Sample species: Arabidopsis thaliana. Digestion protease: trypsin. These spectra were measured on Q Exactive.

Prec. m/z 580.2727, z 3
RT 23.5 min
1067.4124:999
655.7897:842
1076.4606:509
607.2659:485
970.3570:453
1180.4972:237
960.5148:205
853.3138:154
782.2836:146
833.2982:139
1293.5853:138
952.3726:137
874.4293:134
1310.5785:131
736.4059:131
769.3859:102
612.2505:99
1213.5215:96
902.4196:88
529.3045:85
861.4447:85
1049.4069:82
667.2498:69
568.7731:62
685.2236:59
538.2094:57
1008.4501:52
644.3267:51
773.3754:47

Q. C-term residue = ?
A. Residue: lysine (K).

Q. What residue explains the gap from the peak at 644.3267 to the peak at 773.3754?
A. The gap amounts to 129.0487; the matching residue is glutamate (E) at residue mass 129.0426.

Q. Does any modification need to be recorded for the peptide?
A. Modified: yes (propionamide on C7).

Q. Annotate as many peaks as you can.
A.
529.3045 y5
538.2094 int PHC(+71.04)E
607.2659 y10(2+)
644.3267 y6
655.7897 y11(2+)
773.3754 y7
782.2836 int PHC(+71.04)EED
902.4196 y8
1076.4606 y9
1213.5215 y10
1310.5785 y11

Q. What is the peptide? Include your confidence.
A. SDILPHC(+71.04)EEDAVDPK (probable)

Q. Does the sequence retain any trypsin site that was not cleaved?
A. No.

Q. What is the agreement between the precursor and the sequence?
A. m/z calculated: 580.2699. Resulting error: +4.8 ppm.

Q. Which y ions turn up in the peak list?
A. y5, y6, y7, y8, y9, y10 and y11.

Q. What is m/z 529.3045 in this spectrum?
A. The peak at m/z 529.3045 is y5: the last 5 residues (AVDPK), charge 1+.